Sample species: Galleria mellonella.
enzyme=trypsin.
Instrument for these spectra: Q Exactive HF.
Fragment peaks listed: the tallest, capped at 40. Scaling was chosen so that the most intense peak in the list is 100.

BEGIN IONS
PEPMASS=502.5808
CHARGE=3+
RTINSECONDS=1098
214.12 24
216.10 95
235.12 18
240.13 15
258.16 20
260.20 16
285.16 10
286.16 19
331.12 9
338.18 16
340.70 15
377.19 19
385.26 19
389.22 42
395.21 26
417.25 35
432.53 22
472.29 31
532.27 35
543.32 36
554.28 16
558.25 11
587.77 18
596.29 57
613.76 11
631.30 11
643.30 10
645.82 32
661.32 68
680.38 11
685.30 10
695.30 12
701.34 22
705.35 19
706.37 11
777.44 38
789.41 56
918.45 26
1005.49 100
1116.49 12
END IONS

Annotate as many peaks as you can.
417.25 (y3) | 532.27 (y4) | 661.32 (y5) | 789.41 (y6) | 395.21 (y6 2+) | 918.45 (y7) | 1005.49 (y8) | 596.29 (y9 2+) | 645.82 (y10 2+) | 216.10 (b2) | 587.77 (y9-NH3 2+) | 701.34 (y11-NH3 2+) | 258.16 (internal VW-CO) | 286.16 (internal VW)

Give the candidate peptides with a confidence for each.
  SQVWSEKEDIER (confidence 0.99)

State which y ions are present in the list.
y3, y4, y5, y6, y7, y8, y9 and y10.